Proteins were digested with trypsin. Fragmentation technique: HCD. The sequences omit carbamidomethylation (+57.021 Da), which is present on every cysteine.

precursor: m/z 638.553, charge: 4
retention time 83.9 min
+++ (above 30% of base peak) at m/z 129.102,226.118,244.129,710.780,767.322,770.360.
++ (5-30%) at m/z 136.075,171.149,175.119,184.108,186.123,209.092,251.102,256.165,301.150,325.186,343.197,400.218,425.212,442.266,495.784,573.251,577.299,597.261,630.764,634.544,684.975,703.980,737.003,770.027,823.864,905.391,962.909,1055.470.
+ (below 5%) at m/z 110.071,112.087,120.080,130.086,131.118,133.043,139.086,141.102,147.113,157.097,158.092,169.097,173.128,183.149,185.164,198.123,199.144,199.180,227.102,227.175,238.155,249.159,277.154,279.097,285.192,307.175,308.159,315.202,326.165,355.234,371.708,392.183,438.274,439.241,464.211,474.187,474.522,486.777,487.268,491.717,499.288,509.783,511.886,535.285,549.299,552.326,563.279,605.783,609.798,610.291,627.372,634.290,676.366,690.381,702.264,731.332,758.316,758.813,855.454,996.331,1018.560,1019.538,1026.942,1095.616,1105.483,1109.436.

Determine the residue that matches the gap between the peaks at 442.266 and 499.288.
They sit 57.022 apart, and that matches glycine (G) (residue mass 57.021).

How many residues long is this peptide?
Residue count: 21.

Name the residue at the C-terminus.
Arginine, symbol R.

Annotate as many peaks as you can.
imm R-NH3	112.087
VG-CO internal	129.102
imm C(cam)	133.043
imm Y	136.075
VG internal	157.097
y1-NH3+	158.092
VV-CO internal	171.149
y1+	175.119
GK internal	186.123
VV internal	199.144
LL-CO internal	199.180
b2-H2O+	226.118
b2-NH3+	227.102
LL internal	227.175
b2+	244.129
YL-CO internal	249.159
SY internal	251.102
VVG internal	256.165
YL internal	277.154
DY internal	279.097
VGK internal	285.192
GKD internal	301.150
a3+	315.202
b3-H2O+	325.186
b3+	343.197
b7++	371.708
DYL internal	392.183
VGKD internal	400.218
y3+	425.212
b4+	442.266
GKDY internal	464.211
y11+++	474.187
y11+++ isotope	474.522
y8++	491.717
b5+	499.288
b9++	509.783
y12+++	511.886
y9++	573.251
y5+	597.261
y20++++	609.798
y10++	630.764
precursor-NH3++++	634.290
precursor-NH3++++ isotope	634.544
y16+++	684.975
y11-NH3++	702.264
y17+++	703.980
y11++	710.780
y18+++	737.003
y12-H2O++	758.316
y12-NH3++	758.813
y12++	767.322
y19+++	770.027
y19+++ isotope	770.360
y13++	823.864
y14++	905.391
y15++	962.909
b9+	1018.560
y17++	1055.470

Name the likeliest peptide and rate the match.
  DKVVGKDYLLCDYNRDGDSYR: secure, 99%